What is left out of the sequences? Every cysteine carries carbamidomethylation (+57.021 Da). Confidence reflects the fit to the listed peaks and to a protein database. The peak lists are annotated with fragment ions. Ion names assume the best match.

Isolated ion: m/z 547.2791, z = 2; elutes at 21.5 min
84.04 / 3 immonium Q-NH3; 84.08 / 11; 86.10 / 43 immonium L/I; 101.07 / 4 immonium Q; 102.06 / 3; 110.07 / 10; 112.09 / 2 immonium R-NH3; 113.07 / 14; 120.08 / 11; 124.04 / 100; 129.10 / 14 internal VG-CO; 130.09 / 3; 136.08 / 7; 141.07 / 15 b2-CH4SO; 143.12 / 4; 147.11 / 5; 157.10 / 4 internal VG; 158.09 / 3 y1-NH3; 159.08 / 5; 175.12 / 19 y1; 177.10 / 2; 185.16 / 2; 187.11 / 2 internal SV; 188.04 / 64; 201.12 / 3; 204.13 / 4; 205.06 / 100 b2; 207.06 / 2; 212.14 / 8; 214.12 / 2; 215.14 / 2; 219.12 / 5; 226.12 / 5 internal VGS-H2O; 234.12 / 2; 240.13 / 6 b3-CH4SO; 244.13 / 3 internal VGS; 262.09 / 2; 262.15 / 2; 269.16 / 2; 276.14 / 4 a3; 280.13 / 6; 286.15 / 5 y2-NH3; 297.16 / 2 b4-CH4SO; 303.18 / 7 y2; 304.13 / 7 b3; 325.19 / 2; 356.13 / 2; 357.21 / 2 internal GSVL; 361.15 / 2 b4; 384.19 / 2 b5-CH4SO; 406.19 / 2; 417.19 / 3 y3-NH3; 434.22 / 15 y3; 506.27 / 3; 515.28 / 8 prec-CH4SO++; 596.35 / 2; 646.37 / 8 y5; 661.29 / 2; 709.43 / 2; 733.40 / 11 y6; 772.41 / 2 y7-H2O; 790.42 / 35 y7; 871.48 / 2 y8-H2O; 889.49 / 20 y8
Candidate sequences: {"GM[Oxidation]VGSVLMQR": "99%"}
Elemental formula: C44H80N14O14S2 | Calculated monoisotopic mass: 1092.5420 Da | Error: +1.5 ppm | Intensity explained: 55% | Bonds covered: 7 of 9 | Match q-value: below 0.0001 | Protein: Aspartate-semialdehyde dehydrogenase (asd, B6EIH6) | Species: Aliivibrio salmonicida | Order not shown by the fragments: G1-M2, V6-L7

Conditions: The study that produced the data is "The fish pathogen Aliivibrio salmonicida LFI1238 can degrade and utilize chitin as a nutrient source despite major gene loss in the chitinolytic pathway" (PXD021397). The sample is from Aliivibrio salmonicida LFI1238. The sample: strain: LFI1238; medium: minimal medium with 1% beta-chitin as sole carbon source; time: mid-exponential phase. Cleaved with trypsin. Acquired on Q Exactive with HCD.